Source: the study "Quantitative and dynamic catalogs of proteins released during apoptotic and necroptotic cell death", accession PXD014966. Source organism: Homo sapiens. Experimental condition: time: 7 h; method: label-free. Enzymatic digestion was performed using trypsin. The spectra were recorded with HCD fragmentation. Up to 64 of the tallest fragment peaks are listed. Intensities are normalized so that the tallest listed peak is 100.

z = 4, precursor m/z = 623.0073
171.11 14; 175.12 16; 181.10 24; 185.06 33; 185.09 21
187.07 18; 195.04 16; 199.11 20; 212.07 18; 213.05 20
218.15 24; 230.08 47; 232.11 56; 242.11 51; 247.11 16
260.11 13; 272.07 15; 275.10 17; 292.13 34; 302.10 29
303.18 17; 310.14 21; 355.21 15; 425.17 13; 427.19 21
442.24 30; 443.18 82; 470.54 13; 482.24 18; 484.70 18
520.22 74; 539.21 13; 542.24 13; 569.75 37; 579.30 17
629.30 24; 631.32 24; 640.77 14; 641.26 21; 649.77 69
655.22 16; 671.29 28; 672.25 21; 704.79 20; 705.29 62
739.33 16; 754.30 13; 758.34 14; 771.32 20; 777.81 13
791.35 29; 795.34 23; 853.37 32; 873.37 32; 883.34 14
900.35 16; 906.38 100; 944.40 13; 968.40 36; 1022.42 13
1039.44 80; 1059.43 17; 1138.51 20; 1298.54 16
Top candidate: DNPTEDVEYQC(cam)VADNC(cam)HSHAK (confident, 99%)
Calculated monoisotopic mass: 2488.0020 Da
Precursor mass error: -0.7 ppm
Bonds covered: 14 of 20
Source protein: Platelet endothelial cell adhesion molecule (PECAM1, P16284)
Precursor neutral mass: 2488.000 Da
Residues whose order the peaks leave open: D1-N2, P3-D6, Y9-Q10, A20-K21
Assignments: internal-VA at 171.11, internal-PT-H2O at 181.10, internal-PT at 199.11, b2-H2O at 212.07, b2-NH3 at 213.05, y2 at 218.15, b2 at 230.08, internal-C(cam)V-CO at 232.11, internal-C(cam)V at 260.11, internal-YQ at 292.13, y3 at 355.21, y7^2 at 427.19, y4 at 442.24, internal-PTED at 443.18, y8^2 at 484.70, y9^2 at 520.22, b5-H2O at 539.21, internal-PTEDV at 542.24, y10^2 at 569.75, y5 at 579.30, y11-H2O^2 at 640.77, y11-NH3^2 at 641.26, y11^2 at 649.77, b6-NH3 at 655.22, internal-PTEDVE at 671.29, b6 at 672.25, y12-H2O^2 at 704.79, y12-NH3^2 at 705.29, y6 at 739.33, b7 at 771.32, y13^2 at 795.34, y7 at 853.37, b8-NH3 at 883.34, b8 at 900.35, y8 at 968.40, y9-NH3 at 1022.42, y9 at 1039.44, y10 at 1138.51, y11 at 1298.54
Further peaks fit a co-eluting peptide: ADDADEFGYSR, 2+, precursor 623.26. Ions: y1 at 175.12, b2 at 187.07, b3 at 302.10, y4 at 482.24, y5 at 629.30, y6 at 758.34, y7 at 873.37